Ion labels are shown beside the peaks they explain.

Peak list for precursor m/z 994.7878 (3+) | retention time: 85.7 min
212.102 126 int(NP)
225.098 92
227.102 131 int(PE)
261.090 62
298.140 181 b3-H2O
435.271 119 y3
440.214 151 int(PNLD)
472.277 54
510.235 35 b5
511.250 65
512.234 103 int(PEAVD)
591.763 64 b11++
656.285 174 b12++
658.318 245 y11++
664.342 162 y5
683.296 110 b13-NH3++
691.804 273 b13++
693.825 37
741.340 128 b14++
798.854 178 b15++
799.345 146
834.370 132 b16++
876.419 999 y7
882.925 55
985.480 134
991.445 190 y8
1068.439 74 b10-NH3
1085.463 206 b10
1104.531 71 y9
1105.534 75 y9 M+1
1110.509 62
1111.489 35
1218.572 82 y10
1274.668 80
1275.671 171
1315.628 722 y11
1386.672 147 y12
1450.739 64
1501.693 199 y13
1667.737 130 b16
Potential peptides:
1. LSDGHKSDMNPEAVDAPNLDPDNDFIR 99%
Monoisotopic mass: 2981.3461 Da; Precursor mass error: -1.5 ppm; Share of listed intensity explained: 83%; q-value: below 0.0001; Precursor neutral mass: 2981.342 Da

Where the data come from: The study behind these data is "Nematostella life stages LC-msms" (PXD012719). The sample under study is from Nematostella vectensis. The proteins had been digested by trypsin. MS/MS on Q Exactive, fragmentation by HCD.